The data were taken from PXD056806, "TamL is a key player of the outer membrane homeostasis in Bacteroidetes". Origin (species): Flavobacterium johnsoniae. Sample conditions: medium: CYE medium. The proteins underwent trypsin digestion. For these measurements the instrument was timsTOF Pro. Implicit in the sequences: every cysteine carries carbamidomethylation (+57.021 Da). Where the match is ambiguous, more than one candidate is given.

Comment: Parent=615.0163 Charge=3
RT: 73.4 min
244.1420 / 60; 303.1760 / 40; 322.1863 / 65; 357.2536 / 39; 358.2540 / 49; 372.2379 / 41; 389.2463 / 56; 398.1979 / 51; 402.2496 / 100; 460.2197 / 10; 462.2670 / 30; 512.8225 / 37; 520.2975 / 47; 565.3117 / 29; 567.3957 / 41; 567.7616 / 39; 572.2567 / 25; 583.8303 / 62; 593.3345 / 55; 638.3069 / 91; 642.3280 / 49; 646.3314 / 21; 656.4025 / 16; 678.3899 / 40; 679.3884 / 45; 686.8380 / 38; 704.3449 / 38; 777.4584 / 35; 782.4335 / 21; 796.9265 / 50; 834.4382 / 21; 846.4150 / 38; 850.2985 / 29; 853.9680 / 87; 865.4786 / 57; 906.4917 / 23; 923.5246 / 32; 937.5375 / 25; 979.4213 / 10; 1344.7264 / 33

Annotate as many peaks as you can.
y2 +QR 303.1760, y3 +V 402.2496, y4 +Y 565.3117, y5 +L 678.3899, y6 +V 777.4584, y7 +E 906.4917, y14++ 865.4786, b8 937.5375

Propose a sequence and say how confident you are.
IPQKEDLLEVLYVQR 0.99